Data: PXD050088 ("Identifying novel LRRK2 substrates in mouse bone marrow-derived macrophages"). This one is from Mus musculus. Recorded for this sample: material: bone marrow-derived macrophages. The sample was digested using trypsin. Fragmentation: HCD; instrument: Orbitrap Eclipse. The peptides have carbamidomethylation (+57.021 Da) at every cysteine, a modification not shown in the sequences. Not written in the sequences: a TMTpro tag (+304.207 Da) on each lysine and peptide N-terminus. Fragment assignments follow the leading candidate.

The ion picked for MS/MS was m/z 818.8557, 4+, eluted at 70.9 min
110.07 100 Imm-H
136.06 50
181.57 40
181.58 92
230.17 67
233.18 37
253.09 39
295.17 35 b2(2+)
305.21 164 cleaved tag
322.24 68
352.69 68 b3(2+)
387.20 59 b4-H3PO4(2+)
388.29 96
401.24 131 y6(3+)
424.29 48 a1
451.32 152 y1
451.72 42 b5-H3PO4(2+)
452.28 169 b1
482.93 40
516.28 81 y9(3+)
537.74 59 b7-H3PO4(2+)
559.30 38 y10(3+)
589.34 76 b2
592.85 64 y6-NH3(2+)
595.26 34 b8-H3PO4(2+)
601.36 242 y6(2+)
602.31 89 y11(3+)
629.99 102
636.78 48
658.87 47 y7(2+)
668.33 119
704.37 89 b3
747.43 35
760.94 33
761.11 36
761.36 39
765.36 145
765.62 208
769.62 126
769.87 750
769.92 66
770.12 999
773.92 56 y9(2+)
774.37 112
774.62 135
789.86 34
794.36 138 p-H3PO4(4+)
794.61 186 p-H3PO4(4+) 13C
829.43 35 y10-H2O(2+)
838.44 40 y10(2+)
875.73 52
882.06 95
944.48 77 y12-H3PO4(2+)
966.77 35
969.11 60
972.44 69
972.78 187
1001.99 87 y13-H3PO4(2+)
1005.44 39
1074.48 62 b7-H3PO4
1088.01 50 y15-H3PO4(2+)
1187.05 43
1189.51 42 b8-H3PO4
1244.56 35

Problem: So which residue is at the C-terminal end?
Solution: Residue: lysine (K).

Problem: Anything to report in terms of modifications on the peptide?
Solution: Yes - phosphorylation on S4 and phosphorylation on T9.

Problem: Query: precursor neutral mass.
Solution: 3271.394 Da, obtained as 4 × (m/z − 1.00728).

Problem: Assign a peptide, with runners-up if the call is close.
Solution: {"FHDS[Phospho]EGDDT[Phospho]EETEDYRQFRK": "95%", "FHDS[Phospho]EGDDTEET[Phospho]EDYRQFRK": "5%"}

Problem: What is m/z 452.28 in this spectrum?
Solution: For m/z 452.28, the assignment is b1: the first residue (F), charge 1+.

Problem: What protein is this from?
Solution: Bcl-2-associated transcription factor 1 (Bclaf1, Q8K019), residues 392 to 411.